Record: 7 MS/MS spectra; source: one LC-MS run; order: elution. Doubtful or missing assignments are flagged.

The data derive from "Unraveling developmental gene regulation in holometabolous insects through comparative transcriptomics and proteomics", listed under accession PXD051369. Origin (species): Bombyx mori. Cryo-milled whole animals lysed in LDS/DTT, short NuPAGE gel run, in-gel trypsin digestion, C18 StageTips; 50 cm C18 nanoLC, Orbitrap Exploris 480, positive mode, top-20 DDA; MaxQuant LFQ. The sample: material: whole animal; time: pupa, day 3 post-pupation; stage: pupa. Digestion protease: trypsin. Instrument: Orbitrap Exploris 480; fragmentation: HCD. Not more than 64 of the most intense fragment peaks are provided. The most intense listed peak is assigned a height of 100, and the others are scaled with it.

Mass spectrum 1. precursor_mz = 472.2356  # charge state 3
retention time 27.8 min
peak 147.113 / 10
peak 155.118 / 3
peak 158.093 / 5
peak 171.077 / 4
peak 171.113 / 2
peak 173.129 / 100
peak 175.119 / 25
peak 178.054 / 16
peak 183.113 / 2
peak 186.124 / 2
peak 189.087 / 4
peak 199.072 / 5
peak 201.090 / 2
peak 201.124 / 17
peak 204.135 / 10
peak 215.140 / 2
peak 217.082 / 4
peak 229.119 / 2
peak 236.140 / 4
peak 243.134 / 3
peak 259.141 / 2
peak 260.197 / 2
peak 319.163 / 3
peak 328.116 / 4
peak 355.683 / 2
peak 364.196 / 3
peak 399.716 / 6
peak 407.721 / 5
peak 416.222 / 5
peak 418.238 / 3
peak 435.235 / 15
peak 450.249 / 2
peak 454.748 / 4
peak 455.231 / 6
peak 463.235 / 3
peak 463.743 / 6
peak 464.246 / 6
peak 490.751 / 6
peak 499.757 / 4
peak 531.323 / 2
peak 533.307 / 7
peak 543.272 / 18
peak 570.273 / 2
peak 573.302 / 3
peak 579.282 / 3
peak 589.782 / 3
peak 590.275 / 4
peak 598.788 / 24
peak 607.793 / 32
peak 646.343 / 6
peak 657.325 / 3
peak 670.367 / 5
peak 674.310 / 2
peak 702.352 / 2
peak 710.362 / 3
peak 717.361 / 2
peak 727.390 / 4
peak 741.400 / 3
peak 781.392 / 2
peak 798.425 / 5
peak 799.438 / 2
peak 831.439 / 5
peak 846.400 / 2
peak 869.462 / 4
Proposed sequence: TVESEAAH(cam)GTVTR
Estimated probability: 0.70
Measured neutral mass: 1413.685 Da
Annotated peaks:
peak 147.113 / 10 (?)
peak 155.118 / 3 (?)
peak 158.093 / 5 (y1-17)
peak 171.077 / 4 (?)
peak 171.113 / 2 (?)
peak 173.129 / 100 (a2)
peak 175.119 / 25 (y1)
peak 178.054 / 16 (?)
peak 183.113 / 2 (b2-18)
peak 186.124 / 2 (?)
peak 189.087 / 4 (int. ES-28)
peak 199.072 / 5 (int. ES-18)
peak 201.090 / 2 (int. EA)
peak 201.124 / 17 (b2)
peak 204.135 / 10 (?)
peak 215.140 / 2 (?)
peak 217.082 / 4 (int. ES)
peak 229.119 / 2 (int. VE)
peak 236.140 / 4 (?)
peak 243.134 / 3 (?)
peak 259.141 / 2 (y2-17)
peak 260.197 / 2 (?)
peak 319.163 / 3 (?)
peak 328.116 / 4 (?)
peak 355.683 / 2 (y6-17^2)
peak 364.196 / 3 (y6^2)
peak 399.716 / 6 (y7^2)
peak 407.721 / 5 (?)
peak 416.222 / 5 (?)
peak 418.238 / 3 (?)
peak 435.235 / 15 (y8^2)
peak 450.249 / 2 (?)
peak 454.748 / 4 (?)
peak 455.231 / 6 (?)
peak 463.235 / 3 (?)
peak 463.743 / 6 (?)
peak 464.246 / 6 (?)
peak 490.751 / 6 (y9-18^2)
peak 499.757 / 4 (y9^2)
peak 531.323 / 2 (?)
peak 533.307 / 7 (y5)
peak 543.272 / 18 (y10^2)
peak 570.273 / 2 (b11^2)
peak 573.302 / 3 (?)
peak 579.282 / 3 (?)
peak 589.782 / 3 (?)
peak 590.275 / 4 (?)
peak 598.788 / 24 (y11-18^2)
peak 607.793 / 32 (y11^2)
peak 646.343 / 6 (?)
peak 657.325 / 3 (y12^2)
peak 670.367 / 5 (?)
peak 674.310 / 2 (?)
peak 702.352 / 2 (?)
peak 710.362 / 3 (y6-17)
peak 717.361 / 2 (?)
peak 727.390 / 4 (y6)
peak 741.400 / 3 (?)
peak 781.392 / 2 (y7-17)
peak 798.425 / 5 (y7)
peak 799.438 / 2 (?)
peak 831.439 / 5 (?)
peak 846.400 / 2 (?)
peak 869.462 / 4 (y8)

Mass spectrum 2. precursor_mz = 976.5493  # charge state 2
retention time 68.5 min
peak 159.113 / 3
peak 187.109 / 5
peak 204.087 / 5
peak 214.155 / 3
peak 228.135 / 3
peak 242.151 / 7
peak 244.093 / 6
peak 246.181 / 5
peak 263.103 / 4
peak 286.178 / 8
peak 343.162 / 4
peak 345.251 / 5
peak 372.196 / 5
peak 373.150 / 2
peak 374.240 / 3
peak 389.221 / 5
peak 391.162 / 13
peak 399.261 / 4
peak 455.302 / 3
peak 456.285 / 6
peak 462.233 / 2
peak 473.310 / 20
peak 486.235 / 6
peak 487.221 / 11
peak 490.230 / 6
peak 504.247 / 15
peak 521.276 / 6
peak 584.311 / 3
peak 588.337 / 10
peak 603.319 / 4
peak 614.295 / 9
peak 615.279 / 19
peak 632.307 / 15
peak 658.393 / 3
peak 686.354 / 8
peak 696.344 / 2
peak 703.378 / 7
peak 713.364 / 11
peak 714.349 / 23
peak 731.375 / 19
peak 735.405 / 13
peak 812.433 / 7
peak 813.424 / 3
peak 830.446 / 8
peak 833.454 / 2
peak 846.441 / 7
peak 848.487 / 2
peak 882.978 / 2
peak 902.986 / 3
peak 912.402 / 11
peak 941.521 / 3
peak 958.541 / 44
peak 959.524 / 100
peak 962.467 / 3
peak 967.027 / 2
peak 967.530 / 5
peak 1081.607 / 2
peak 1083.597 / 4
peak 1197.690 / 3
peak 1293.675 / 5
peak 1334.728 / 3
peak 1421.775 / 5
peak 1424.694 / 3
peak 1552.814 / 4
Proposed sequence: SVVLMSHLGRPDGQ(deam)VNLK picked at isotope +1
Estimated probability: 0.55
Measured neutral mass: 1951.084 Da (M+1 peak)
Annotated peaks:
peak 159.113 / 3 (a2)
peak 187.109 / 5 (b2)
peak 204.087 / 5 (?)
peak 214.155 / 3 (?)
peak 228.135 / 3 (?)
peak 242.151 / 7 (?)
peak 244.093 / 6 (?)
peak 246.181 / 5 (?)
peak 263.103 / 4 (?)
peak 286.178 / 8 (b3)
peak 343.162 / 4 (?)
peak 345.251 / 5 (?)
peak 372.196 / 5 (?)
peak 373.150 / 2 (?)
peak 374.240 / 3 (y3)
peak 389.221 / 5 (?)
peak 391.162 / 13 (?)
peak 399.261 / 4 (b4)
peak 455.302 / 3 (y4-18)
peak 456.285 / 6 (y4-17)
peak 462.233 / 2 (?)
peak 473.310 / 20 (y4)
peak 486.235 / 6 (?)
peak 487.221 / 11 (?)
peak 490.230 / 6 (?)
peak 504.247 / 15 (?)
peak 521.276 / 6 (?)
peak 584.311 / 3 (?)
peak 588.337 / 10 (?)
peak 603.319 / 4 (?)
peak 614.295 / 9 (?)
peak 615.279 / 19 (?)
peak 632.307 / 15 (?)
peak 658.393 / 3 (?)
peak 686.354 / 8 (?)
peak 696.344 / 2 (?)
peak 703.378 / 7 (?)
peak 713.364 / 11 (?)
peak 714.349 / 23 (?)
peak 731.375 / 19 (b14-17^2)
peak 735.405 / 13 (?)
peak 812.433 / 7 (?)
peak 813.424 / 3 (?)
peak 830.446 / 8 (?)
peak 833.454 / 2 (y15^2)
peak 846.441 / 7 (b16^2)
peak 848.487 / 2 (?)
peak 882.978 / 2 (y16^2)
peak 902.986 / 3 (b17^2)
peak 912.402 / 11 (?)
peak 941.521 / 3 (?)
peak 958.541 / 44 (?)
peak 959.524 / 100 (?)
peak 962.467 / 3 (?)
peak 967.027 / 2 (p-18^2)
peak 967.530 / 5 (p-17^2)
peak 1081.607 / 2 (?)
peak 1083.597 / 4 (?)
peak 1197.690 / 3 (y11)
peak 1293.675 / 5 (?)
peak 1334.728 / 3 (y12)
peak 1421.775 / 5 (y13)
peak 1424.694 / 3 (?)
peak 1552.814 / 4 (y14)

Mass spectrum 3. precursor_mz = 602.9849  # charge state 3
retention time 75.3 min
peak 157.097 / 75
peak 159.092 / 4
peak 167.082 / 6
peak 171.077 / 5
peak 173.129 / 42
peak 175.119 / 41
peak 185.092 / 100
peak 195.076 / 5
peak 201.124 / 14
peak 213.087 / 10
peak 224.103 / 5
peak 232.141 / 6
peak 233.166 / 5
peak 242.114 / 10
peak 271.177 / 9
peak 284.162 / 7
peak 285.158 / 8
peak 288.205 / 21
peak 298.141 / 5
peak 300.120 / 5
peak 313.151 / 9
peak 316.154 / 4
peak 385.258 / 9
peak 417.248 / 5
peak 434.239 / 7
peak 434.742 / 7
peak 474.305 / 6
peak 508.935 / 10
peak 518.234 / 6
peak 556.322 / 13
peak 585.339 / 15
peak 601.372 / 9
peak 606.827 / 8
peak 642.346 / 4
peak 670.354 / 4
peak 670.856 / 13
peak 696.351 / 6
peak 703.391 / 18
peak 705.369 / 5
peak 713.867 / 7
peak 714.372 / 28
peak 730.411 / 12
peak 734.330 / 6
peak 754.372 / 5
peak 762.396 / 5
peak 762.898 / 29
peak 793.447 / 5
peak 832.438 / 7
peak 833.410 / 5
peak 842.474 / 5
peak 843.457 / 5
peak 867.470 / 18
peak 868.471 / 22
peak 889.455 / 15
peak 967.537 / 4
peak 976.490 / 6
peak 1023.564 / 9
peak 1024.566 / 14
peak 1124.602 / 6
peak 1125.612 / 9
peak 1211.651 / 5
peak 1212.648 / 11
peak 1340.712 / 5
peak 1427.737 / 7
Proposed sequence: (ac)-AAVPSGASTGVHEALELR
Estimated probability: 0.85
Modifications: acetylation on the N-terminus
Chemical formula: C77H127N23O27
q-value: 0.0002
Measured neutral mass: 1805.933 Da
Stretches of unproven order: A1-A2, G6-A7, G10-V11, A14-L15
Annotated peaks:
peak 157.097 / 75 (a2)
peak 159.092 / 4 (?)
peak 167.082 / 6 (b2-18)
peak 171.077 / 5 (?)
peak 173.129 / 42 (?)
peak 175.119 / 41 (y1)
peak 185.092 / 100 (b2)
peak 195.076 / 5 (?)
peak 201.124 / 14 (?)
peak 213.087 / 10 (?)
peak 224.103 / 5 (int. PSG-18)
peak 232.141 / 6 (?)
peak 233.166 / 5 (?)
peak 242.114 / 10 (int. PSG)
peak 271.177 / 9 (y2-17)
peak 284.162 / 7 (b3)
peak 285.158 / 8 (?)
peak 288.205 / 21 (y2)
peak 298.141 / 5 (?)
peak 300.120 / 5 (?)
peak 313.151 / 9 (int. PSGA)
peak 316.154 / 4 (?)
peak 385.258 / 9 (?)
peak 417.248 / 5 (y3)
peak 434.239 / 7 (y7^2)
peak 434.742 / 7 (y7^2 13C)
peak 474.305 / 6 (?)
peak 508.935 / 10 (?)
peak 518.234 / 6 (?)
peak 556.322 / 13 (?)
peak 585.339 / 15 (?)
peak 601.372 / 9 (y5)
peak 606.827 / 8 (?)
peak 642.346 / 4 (?)
peak 670.354 / 4 (y13^2)
peak 670.856 / 13 (?)
peak 696.351 / 6 (?)
peak 703.391 / 18 (?)
peak 705.369 / 5 (?)
peak 713.867 / 7 (y14^2)
peak 714.372 / 28 (?)
peak 730.411 / 12 (y6)
peak 734.330 / 6 (?)
peak 754.372 / 5 (?)
peak 762.396 / 5 (y15^2)
peak 762.898 / 29 (?)
peak 793.447 / 5 (?)
peak 832.438 / 7 (?)
peak 833.410 / 5 (?)
peak 842.474 / 5 (?)
peak 843.457 / 5 (?)
peak 867.470 / 18 (y7)
peak 868.471 / 22 (?)
peak 889.455 / 15 (?)
peak 967.537 / 4 (?)
peak 976.490 / 6 (?)
peak 1023.564 / 9 (y9)
peak 1024.566 / 14 (?)
peak 1124.602 / 6 (y10)
peak 1125.612 / 9 (?)
peak 1211.651 / 5 (y11)
peak 1212.648 / 11 (?)
peak 1340.712 / 5 (?)
peak 1427.737 / 7 (?)

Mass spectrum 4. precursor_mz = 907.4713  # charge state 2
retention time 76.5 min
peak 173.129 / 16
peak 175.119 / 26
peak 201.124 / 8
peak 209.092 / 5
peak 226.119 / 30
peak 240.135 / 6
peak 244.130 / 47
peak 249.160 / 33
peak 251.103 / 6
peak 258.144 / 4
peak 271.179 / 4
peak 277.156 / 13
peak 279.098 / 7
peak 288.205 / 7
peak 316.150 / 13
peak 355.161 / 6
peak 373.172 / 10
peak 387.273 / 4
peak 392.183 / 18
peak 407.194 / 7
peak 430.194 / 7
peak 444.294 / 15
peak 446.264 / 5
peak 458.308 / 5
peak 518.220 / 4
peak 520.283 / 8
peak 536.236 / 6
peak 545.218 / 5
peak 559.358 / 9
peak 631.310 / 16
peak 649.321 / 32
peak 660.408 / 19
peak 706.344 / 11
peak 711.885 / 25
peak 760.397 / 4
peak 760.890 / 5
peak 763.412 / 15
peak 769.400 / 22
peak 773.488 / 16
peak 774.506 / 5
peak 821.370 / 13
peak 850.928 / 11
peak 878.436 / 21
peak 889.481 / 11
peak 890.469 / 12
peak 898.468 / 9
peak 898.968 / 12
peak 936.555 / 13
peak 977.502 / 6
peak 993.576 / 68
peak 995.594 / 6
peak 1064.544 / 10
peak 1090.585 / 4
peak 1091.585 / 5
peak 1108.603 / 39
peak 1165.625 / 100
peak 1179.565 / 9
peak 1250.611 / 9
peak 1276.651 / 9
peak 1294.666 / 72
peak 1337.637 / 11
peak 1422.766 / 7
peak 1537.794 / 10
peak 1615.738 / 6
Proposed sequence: LYDKEGN(deam)GYITTAVLR
Estimated probability: 0.99
Modifications: deamidation on N7
Chemical formula: C81H128N20O27
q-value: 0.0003
Measured neutral mass: 1812.928 Da
Stretches of unproven order: none
Annotated peaks:
peak 173.129 / 16 (?)
peak 175.119 / 26 (y1)
peak 201.124 / 8 (?)
peak 209.092 / 5 (?)
peak 226.119 / 30 (?)
peak 240.135 / 6 (int. KE-18)
peak 244.130 / 47 (int. DK)
peak 249.160 / 33 (a2)
peak 251.103 / 6 (int. YD-28)
peak 258.144 / 4 (int. KE)
peak 271.179 / 4 (y2-17)
peak 277.156 / 13 (b2)
peak 279.098 / 7 (int. YD)
peak 288.205 / 7 (y2)
peak 316.150 / 13 (?)
peak 355.161 / 6 (int. DKE-18)
peak 373.172 / 10 (int. DKE)
peak 387.273 / 4 (y3)
peak 392.183 / 18 (b3)
peak 407.194 / 7 (int. YDK)
peak 430.194 / 7 (int. DKEG)
peak 444.294 / 15 (?)
peak 446.264 / 5 (?)
peak 458.308 / 5 (y4)
peak 518.220 / 4 (?)
peak 520.283 / 8 (b4)
peak 536.236 / 6 (int. YDKE)
peak 545.218 / 5 (?)
peak 559.358 / 9 (y5)
peak 631.310 / 16 (b5-18)
peak 649.321 / 32 (b5)
peak 660.408 / 19 (y6)
peak 706.344 / 11 (b6)
peak 711.885 / 25 (y13^2)
peak 760.397 / 4 (y14-18^2)
peak 760.890 / 5 (y14-17^2)
peak 763.412 / 15 (?)
peak 769.400 / 22 (y14^2)
peak 773.488 / 16 (y7)
peak 774.506 / 5 (?)
peak 821.370 / 13 (b7)
peak 850.928 / 11 (y15^2)
peak 878.436 / 21 (?)
peak 889.481 / 11 (?)
peak 890.469 / 12 (?)
peak 898.468 / 9 (p-18^2)
peak 898.968 / 12 (p-17^2)
peak 936.555 / 13 (y8)
peak 977.502 / 6 (?)
peak 993.576 / 68 (y9)
peak 995.594 / 6 (?)
peak 1064.544 / 10 (?)
peak 1090.585 / 4 (y10-18)
peak 1091.585 / 5 (y10-17)
peak 1108.603 / 39 (y10)
peak 1165.625 / 100 (y11)
peak 1179.565 / 9 (?)
peak 1250.611 / 9 (?)
peak 1276.651 / 9 (y12-18)
peak 1294.666 / 72 (y12)
peak 1337.637 / 11 (?)
peak 1422.766 / 7 (y13)
peak 1537.794 / 10 (y14)
peak 1615.738 / 6 (?)

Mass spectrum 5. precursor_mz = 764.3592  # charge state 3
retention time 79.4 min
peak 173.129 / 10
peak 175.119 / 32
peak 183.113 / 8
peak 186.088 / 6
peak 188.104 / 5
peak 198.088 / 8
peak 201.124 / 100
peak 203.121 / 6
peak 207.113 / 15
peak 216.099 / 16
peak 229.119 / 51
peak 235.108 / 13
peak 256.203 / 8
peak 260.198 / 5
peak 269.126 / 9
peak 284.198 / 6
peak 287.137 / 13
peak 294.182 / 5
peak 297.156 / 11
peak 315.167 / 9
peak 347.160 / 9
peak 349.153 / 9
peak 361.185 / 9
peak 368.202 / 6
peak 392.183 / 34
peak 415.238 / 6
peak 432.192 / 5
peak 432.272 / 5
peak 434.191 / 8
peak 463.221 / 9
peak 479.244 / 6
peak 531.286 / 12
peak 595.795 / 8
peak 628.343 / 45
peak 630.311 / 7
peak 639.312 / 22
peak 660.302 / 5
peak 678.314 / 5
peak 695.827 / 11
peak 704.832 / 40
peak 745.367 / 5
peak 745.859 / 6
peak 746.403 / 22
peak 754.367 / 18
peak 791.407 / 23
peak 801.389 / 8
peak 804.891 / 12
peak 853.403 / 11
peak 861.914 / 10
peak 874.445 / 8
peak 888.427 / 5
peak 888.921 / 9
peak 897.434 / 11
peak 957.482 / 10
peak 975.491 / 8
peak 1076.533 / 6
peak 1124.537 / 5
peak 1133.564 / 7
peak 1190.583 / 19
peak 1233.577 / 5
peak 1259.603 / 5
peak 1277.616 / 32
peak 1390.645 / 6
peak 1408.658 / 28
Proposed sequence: DLYANTVLSGDTTM(ox)YPGIADR picked at isotope +2
Estimated probability: 0.80
Alternatives: DLYAN(deam)TVLSGDTTM(ox)YPGIADR picked at isotope +1, 0.10
Either deamidation, or the instrument picked a heavier isotope.
Measured neutral mass: 2290.056 Da (M+2 peak)
Annotated peaks (best match):
peak 173.129 / 10 (?)
peak 175.119 / 32 (y1)
peak 183.113 / 8 (?)
peak 186.088 / 6 (?)
peak 188.104 / 5 (?)
peak 198.088 / 8 (?)
peak 201.124 / 100 (a2)
peak 203.121 / 6 (?)
peak 207.113 / 15 (?)
peak 216.099 / 16 (?)
peak 229.119 / 51 (b2)
peak 235.108 / 13 (?)
peak 256.203 / 8 (?)
peak 260.198 / 5 (?)
peak 269.126 / 9 (int. ANT-18)
peak 284.198 / 6 (?)
peak 287.137 / 13 (int. ANT)
peak 294.182 / 5 (?)
peak 297.156 / 11 (int. NTV-18)
peak 315.167 / 9 (int. NTV)
peak 347.160 / 9 (?)
peak 349.153 / 9 (int. YAN)
peak 361.185 / 9 (y3)
peak 368.202 / 6 (?)
peak 392.183 / 34 (b3)
peak 415.238 / 6 (?)
peak 432.192 / 5 (?)
peak 432.272 / 5 (?)
peak 434.191 / 8 (?)
peak 463.221 / 9 (b4)
peak 479.244 / 6 (?)
peak 531.286 / 12 (y5)
peak 595.795 / 8 (?)
peak 628.343 / 45 (y6)
peak 630.311 / 7 (?)
peak 639.312 / 22 (?)
peak 660.302 / 5 (b6-18)
peak 678.314 / 5 (b6)
peak 695.827 / 11 (?)
peak 704.832 / 40 (?)
peak 745.367 / 5 (?)
peak 745.859 / 6 (?)
peak 746.403 / 22 (?)
peak 754.367 / 18 (?)
peak 791.407 / 23 (y7)
peak 801.389 / 8 (?)
peak 804.891 / 12 (?)
peak 853.403 / 11 (?)
peak 861.914 / 10 (?)
peak 874.445 / 8 (y8-64)
peak 888.427 / 5 (?)
peak 888.921 / 9 (?)
peak 897.434 / 11 (?)
peak 957.482 / 10 (?)
peak 975.491 / 8 (y9-64)
peak 1076.533 / 6 (?)
peak 1124.537 / 5 (?)
peak 1133.564 / 7 (?)
peak 1190.583 / 19 (?)
peak 1233.577 / 5 (b12-17)
peak 1259.603 / 5 (?)
peak 1277.616 / 32 (?)
peak 1390.645 / 6 (?)
peak 1408.658 / 28 (?)

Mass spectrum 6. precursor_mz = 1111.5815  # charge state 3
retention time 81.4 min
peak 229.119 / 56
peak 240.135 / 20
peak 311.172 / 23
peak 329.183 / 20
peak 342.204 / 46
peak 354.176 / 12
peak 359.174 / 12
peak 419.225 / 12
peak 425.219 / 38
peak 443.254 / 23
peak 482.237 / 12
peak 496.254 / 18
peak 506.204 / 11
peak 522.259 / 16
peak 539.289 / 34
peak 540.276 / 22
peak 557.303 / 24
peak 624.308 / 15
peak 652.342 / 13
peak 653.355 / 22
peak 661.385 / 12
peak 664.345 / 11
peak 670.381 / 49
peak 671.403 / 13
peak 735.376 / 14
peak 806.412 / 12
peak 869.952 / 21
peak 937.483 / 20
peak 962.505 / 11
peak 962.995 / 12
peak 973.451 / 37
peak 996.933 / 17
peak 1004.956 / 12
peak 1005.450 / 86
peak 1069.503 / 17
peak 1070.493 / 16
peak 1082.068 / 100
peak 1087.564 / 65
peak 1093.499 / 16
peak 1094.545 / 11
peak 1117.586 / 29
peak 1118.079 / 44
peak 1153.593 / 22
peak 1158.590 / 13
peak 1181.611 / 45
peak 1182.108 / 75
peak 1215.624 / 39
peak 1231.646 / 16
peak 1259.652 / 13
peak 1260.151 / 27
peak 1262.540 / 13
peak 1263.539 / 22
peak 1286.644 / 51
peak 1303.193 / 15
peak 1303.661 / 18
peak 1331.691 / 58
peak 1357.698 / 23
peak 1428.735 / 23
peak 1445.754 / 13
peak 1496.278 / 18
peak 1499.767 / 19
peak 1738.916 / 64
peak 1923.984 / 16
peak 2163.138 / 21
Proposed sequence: DLITNIGSGVGAAPAAGGAPAAAAAAGAPAEEKKEEK picked at isotope +1
Estimated probability: 0.99
Modifications: none
Chemical formula: C142H235N41O51
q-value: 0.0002
Measured neutral mass: 3331.723 Da (M+1 peak)
Stretches of unproven order: D1-L2, G7-S8, G9-V10, G11-A12, P14-A16, G17-A19, P20-A22, P29-E32, K33-K37
Annotated peaks:
peak 229.119 / 56 (b2)
peak 240.135 / 20 (int. AAP)
peak 311.172 / 23 (int. AAPA)
peak 329.183 / 20 (int. ITN)
peak 342.204 / 46 (b3)
peak 354.176 / 12 (int. PAAGG)
peak 359.174 / 12 (?)
peak 419.225 / 12 (?)
peak 425.219 / 38 (int. PAAGGA)
peak 443.254 / 23 (b4)
peak 482.237 / 12 (?)
peak 496.254 / 18 (?)
peak 506.204 / 11 (?)
peak 522.259 / 16 (?)
peak 539.289 / 34 (b5-18)
peak 540.276 / 22 (b5-17)
peak 557.303 / 24 (b5)
peak 624.308 / 15 (?)
peak 652.342 / 13 (?)
peak 653.355 / 22 (b6-17)
peak 661.385 / 12 (y5)
peak 664.345 / 11 (?)
peak 670.381 / 49 (b6)
peak 671.403 / 13 (?)
peak 735.376 / 14 (?)
peak 806.412 / 12 (?)
peak 869.952 / 21 (y18^2)
peak 937.483 / 20 (?)
peak 962.505 / 11 (y21^2)
peak 962.995 / 12 (?)
peak 973.451 / 37 (?)
peak 996.933 / 17 (?)
peak 1004.956 / 12 (?)
peak 1005.450 / 86 (?)
peak 1069.503 / 17 (?)
peak 1070.493 / 16 (?)
peak 1082.068 / 100 (y24^2)
peak 1087.564 / 65 (y9)
peak 1093.499 / 16 (?)
peak 1094.545 / 11 (?)
peak 1117.586 / 29 (y25^2)
peak 1118.079 / 44 (y25^2 13C)
peak 1153.593 / 22 (?)
peak 1158.590 / 13 (y10)
peak 1181.611 / 45 (y27^2)
peak 1182.108 / 75 (y27^2 13C)
peak 1215.624 / 39 (y11)
peak 1231.646 / 16 (?)
peak 1259.652 / 13 (y29^2)
peak 1260.151 / 27 (y29^2 13C)
peak 1262.540 / 13 (?)
peak 1263.539 / 22 (?)
peak 1286.644 / 51 (y12)
peak 1303.193 / 15 (?)
peak 1303.661 / 18 (?)
peak 1331.691 / 58 (y31^2)
peak 1357.698 / 23 (y13)
peak 1428.735 / 23 (y14)
peak 1445.754 / 13 (?)
peak 1496.278 / 18 (?)
peak 1499.767 / 19 (y15)
peak 1738.916 / 64 (y18)
peak 1923.984 / 16 (y21)
peak 2163.138 / 21 (y24)

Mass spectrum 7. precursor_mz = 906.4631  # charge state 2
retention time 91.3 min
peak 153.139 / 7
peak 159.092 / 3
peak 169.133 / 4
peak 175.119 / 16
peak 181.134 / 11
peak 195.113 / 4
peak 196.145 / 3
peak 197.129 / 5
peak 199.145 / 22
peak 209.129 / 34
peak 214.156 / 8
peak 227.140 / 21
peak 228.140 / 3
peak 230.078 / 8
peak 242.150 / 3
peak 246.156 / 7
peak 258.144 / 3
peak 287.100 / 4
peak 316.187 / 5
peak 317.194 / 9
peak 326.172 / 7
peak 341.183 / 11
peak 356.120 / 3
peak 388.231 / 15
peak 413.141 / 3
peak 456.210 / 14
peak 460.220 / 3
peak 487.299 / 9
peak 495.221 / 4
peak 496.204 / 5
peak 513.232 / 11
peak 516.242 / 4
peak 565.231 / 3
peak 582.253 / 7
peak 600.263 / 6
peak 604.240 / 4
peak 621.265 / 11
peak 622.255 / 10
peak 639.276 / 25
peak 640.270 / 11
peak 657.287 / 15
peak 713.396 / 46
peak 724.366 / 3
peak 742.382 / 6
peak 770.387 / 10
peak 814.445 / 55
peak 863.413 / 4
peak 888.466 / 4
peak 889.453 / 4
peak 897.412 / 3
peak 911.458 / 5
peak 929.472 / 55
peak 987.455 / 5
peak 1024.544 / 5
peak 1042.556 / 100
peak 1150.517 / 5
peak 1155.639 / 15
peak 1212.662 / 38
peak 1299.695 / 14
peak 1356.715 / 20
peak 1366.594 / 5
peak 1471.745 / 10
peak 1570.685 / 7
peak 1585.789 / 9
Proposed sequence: (ac)-LANDGSGILDTPEVAAAR
Estimated probability: 0.80
Measured neutral mass: 1810.912 Da
Annotated peaks:
peak 153.139 / 7 (?)
peak 159.092 / 3 (?)
peak 169.133 / 4 (?)
peak 175.119 / 16 (y1)
peak 181.134 / 11 (?)
peak 195.113 / 4 (?)
peak 196.145 / 3 (?)
peak 197.129 / 5 (?)
peak 199.145 / 22 (a2)
peak 209.129 / 34 (b2-18)
peak 214.156 / 8 (?)
peak 227.140 / 21 (b2)
peak 228.140 / 3 (?)
peak 230.078 / 8 (int. ND)
peak 242.150 / 3 (int. VAA)
peak 246.156 / 7 (y2)
peak 258.144 / 3 (int. SGI)
peak 287.100 / 4 (int. NDG)
peak 316.187 / 5 (?)
peak 317.194 / 9 (y3)
peak 326.172 / 7 (int. PEV)
peak 341.183 / 11 (b3)
peak 356.120 / 3 (?)
peak 388.231 / 15 (y4)
peak 413.141 / 3 (?)
peak 456.210 / 14 (b4)
peak 460.220 / 3 (?)
peak 487.299 / 9 (y5)
peak 495.221 / 4 (b5-18)
peak 496.204 / 5 (b5-17)
peak 513.232 / 11 (b5)
peak 516.242 / 4 (?)
peak 565.231 / 3 (?)
peak 582.253 / 7 (b6-18)
peak 600.263 / 6 (b6)
peak 604.240 / 4 (?)
peak 621.265 / 11 (?)
peak 622.255 / 10 (?)
peak 639.276 / 25 (b7-18)
peak 640.270 / 11 (?)
peak 657.287 / 15 (b7)
peak 713.396 / 46 (y7)
peak 724.366 / 3 (?)
peak 742.382 / 6 (?)
peak 770.387 / 10 (?)
peak 814.445 / 55 (y8)
peak 863.413 / 4 (?)
peak 888.466 / 4 (?)
peak 889.453 / 4 (?)
peak 897.412 / 3 (?)
peak 911.458 / 5 (y9-18)
peak 929.472 / 55 (y9)
peak 987.455 / 5 (?)
peak 1024.544 / 5 (y10-18)
peak 1042.556 / 100 (y10)
peak 1150.517 / 5 (?)
peak 1155.639 / 15 (y11)
peak 1212.662 / 38 (y12)
peak 1299.695 / 14 (y13)
peak 1356.715 / 20 (y14)
peak 1366.594 / 5 (?)
peak 1471.745 / 10 (y15)
peak 1570.685 / 7 (?)
peak 1585.789 / 9 (y16)